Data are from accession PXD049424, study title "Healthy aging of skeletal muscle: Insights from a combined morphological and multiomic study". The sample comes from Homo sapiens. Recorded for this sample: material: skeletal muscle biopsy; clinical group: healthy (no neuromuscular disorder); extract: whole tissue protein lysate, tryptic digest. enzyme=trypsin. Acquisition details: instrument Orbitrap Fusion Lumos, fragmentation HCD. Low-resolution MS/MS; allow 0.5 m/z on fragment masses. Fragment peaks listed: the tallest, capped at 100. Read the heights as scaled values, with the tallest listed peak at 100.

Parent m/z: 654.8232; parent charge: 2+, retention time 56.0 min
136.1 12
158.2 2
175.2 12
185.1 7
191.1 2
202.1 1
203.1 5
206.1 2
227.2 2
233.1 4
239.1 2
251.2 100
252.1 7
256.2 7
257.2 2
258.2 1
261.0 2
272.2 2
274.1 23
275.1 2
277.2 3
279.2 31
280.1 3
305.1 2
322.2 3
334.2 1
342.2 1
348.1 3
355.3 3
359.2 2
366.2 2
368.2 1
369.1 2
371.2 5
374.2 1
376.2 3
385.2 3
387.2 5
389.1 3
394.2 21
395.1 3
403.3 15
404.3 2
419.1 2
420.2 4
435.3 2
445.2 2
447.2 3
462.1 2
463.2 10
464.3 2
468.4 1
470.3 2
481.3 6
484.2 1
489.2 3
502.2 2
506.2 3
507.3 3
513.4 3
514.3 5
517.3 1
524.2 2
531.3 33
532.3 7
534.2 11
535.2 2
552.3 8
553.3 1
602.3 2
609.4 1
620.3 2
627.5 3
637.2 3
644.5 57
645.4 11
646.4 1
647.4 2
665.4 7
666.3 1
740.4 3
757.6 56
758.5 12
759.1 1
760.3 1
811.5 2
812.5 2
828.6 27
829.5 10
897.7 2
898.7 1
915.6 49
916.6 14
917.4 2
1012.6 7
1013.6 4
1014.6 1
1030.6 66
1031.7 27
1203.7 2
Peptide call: DYDSALLQEVR
Estimated probability: 99%
Modified residues: none | Theoretical neutral mass: 1307.6357 Da | Error: -3.0 ppm | Share of listed intensity explained: 82% | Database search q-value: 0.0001 | Taxon: Homo sapiens | Residues the ladder does not order: D1-Y2
Peak annotations:
- 175.2: y1
- 274.1: y2
- 403.3: y3
- 531.3: y4
- 644.5: y5
- 757.6: y6
- 828.6: y7
- 915.6: y8
- 1030.6: y9
- 279.2: b2
- 394.2: b3
- 481.3: b4
- 552.3: b5
- 665.4: b6
- 256.2: y2-H2O
- 513.4: y4-H2O
- 514.3: y4-NH3
- 627.5: y5-NH3
- 740.4: y6-NH3
- 1012.6: y9-H2O
- 376.2: b3-H2O
- 463.2: b4-H2O
- 534.2: b5-H2O
- 647.4: b6-H2O
- 251.2: a2
- 366.2: a3
- 136.1: imm Y
- 395.1: b3+i
- 404.3: y3+i
- 464.3: b4-H2O+i
- 532.3: y4+i
- 535.2: b5-H2O+i
- 553.3: b5+i
- 645.4: y5+i
- 666.3: b6+i
- 758.5: y6+i
- 829.5: y7+i
- 916.6: y8+i
- 1031.7: y9+i